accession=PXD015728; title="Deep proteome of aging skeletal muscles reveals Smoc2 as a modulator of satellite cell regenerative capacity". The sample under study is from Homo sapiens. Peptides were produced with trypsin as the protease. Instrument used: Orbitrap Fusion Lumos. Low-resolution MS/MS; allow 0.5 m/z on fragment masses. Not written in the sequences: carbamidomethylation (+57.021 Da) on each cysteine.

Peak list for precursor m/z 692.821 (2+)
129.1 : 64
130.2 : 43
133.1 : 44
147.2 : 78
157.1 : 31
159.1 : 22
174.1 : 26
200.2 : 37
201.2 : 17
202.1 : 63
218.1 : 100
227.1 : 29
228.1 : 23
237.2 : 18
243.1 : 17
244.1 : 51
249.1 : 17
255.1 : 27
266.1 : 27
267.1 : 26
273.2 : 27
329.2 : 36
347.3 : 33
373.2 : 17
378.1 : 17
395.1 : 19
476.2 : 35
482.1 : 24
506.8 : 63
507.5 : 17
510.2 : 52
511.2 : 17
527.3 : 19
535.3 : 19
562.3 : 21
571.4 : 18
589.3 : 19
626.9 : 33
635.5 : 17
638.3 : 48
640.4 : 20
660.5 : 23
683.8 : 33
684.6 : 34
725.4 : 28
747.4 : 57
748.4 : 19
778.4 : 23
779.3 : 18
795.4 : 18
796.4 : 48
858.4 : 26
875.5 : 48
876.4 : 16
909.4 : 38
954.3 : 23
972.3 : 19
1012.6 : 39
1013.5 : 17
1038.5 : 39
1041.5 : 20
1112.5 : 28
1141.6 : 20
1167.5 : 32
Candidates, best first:
1) DQEHQSALEEAK	high, 99%
PTMs: none; Molecular formula: C56H89N17O24; Bond coverage: 11 of 11; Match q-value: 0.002; Protein's organism: Homo sapiens; Observed mass: 1383.627 Da; Termini: one end was not made by the enzyme
Marked peaks:
129.1 → y(1)-H2O+
147.2 → y(1)+
200.2 → y(2)-H2O+
218.1 → y(2)+
227.1 → b(2)-NH3+
244.1 → b(2)+
347.3 → y(3)+
373.2 → b(3)+
476.2 → y(4)+
482.1 → a(4)+
506.8 → y(9)++
510.2 → b(4)+
511.2 → b(4)+ isotope
571.4 → y(10)++ or y(5)-H2O+
589.3 → y(5)+
635.5 → y(11)++
638.3 → b(5)+
660.5 → y(6)+
683.8 → p-H2O++
725.4 → b(6)+
747.4 → y(7)+
748.4 → y(7)+ isotope
778.4 → b(7)-H2O+
796.4 → b(7)+
858.4 → y(8)-NH3+
875.5 → y(8)+
876.4 → y(8)+ isotope
909.4 → b(8)+
1012.6 → y(9)+
1013.5 → y(9)+ isotope
1038.5 → b(9)+
1141.6 → y(10)+
1167.5 → b(10)+